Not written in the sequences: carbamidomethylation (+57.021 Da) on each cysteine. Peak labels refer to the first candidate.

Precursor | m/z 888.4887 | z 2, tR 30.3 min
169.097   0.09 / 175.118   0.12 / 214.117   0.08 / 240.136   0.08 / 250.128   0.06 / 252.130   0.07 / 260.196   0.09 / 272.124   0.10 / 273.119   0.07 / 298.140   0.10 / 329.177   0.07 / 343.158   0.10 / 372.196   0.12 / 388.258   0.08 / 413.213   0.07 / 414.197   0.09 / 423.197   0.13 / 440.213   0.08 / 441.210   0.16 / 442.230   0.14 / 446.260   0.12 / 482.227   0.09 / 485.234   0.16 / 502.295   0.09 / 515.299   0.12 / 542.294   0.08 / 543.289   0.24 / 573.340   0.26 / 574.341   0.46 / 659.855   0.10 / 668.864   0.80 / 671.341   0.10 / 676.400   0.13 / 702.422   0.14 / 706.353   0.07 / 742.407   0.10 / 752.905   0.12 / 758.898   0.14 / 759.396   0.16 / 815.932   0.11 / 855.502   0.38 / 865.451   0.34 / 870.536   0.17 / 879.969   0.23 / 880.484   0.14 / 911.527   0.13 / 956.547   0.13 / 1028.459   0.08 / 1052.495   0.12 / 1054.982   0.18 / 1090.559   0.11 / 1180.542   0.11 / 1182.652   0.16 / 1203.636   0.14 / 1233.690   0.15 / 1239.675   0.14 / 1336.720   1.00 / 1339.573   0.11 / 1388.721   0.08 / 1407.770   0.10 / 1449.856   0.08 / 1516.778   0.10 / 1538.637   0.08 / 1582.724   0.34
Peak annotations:
- 260.196: y2
- 388.258: y4
- 502.295: y5
- 543.289: b4
- 573.340: y6
- 758.898: b14²⁺
- 759.396: b14²⁺ M+1
- 865.451: b7
- 879.969: precursor-NH3²⁺
- 911.527: y9
- 1090.559: b9
- 1203.636: b10
- 1233.690: y12
- 1388.721: b12
- 1516.778: b14
Top candidate: RKEEPPQPQLANGALK, probability 90%
Modified residues: none | Chemical formula: C77H130N24O24 | Calculated monoisotopic mass: 1774.9690 Da | Error: -3.5 ppm | Share of listed intensity explained: 23% | Backbone bonds with an ion: 7 of 15 | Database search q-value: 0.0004 | From protein: GEL complex subunit OPTI (RAB5IF, Q9BUV8) | Protein positions: 6-21 | Species: Homo sapiens | Measured neutral mass: 1774.963 Da | Order not fixed by the main ion series: R1-E4, P5-Q7, P8-Q9, G13-A14, L15-K16

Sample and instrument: Material from Homo sapiens was analysed. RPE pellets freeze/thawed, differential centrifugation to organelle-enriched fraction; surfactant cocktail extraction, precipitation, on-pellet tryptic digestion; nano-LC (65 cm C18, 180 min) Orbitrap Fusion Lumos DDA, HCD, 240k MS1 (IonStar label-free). Proteins were cut into peptides with trypsin. Instrument: Orbitrap Fusion Lumos.